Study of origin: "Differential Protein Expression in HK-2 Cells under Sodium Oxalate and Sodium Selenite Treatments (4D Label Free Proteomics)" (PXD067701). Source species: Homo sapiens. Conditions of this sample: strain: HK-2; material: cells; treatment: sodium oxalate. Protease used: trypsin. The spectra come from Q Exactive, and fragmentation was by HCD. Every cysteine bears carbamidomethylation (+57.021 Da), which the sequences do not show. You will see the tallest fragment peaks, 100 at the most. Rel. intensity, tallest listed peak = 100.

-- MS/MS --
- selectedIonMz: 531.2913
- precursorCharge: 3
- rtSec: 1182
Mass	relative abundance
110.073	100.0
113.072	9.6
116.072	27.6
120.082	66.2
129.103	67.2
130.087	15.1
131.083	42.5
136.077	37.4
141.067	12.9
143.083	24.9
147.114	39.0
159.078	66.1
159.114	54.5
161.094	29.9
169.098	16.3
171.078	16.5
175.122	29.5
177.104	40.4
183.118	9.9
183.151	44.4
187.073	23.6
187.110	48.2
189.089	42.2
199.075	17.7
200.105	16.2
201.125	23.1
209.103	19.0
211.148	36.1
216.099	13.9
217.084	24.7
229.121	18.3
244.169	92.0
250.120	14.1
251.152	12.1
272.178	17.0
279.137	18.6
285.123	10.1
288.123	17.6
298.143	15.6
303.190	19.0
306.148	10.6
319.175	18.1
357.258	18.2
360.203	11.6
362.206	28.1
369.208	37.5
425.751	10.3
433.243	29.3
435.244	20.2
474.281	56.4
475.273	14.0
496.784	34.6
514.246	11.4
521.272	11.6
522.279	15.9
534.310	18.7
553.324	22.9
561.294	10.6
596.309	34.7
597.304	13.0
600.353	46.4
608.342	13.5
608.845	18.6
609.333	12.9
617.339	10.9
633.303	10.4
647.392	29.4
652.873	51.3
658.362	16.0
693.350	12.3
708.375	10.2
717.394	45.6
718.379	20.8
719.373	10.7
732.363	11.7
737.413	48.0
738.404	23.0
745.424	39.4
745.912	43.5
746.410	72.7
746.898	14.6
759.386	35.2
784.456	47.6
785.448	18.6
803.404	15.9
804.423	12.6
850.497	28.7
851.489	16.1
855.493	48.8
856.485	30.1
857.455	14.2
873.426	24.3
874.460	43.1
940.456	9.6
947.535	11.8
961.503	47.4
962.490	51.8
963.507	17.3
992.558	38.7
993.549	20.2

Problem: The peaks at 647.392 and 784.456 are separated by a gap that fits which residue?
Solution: A residue mass of 137.059, that of histidine (H), matches the observed gap of 137.064.

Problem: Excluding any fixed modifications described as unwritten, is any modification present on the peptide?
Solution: No, there is none to report.

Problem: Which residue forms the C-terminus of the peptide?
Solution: That is tyrosine (Y).

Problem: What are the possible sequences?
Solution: TGEAQIHAHLVRPY
Match confidence: confident

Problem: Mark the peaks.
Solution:
110.073 imm H
131.083 a(2)
136.077 imm Y
141.067 b(2)-H2O
159.078 b(2)
279.137 y(2)
288.123 b(3)
435.244 y(3)
496.784 y(8)(2+)
534.310 y(4)
553.324 y(9)(2+)
608.845 y(10)-NH3(2+)
647.392 y(5)
652.873 y(11)(2+)
717.394 y(12)(2+)
745.912 y(13)(2+)
746.410 y(13)(2+) M+1
784.456 y(6)
855.493 y(7)
992.558 y(8)

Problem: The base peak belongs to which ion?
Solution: m/z 110.073 is labelled imm H, which refers to the immonium ion of histidine.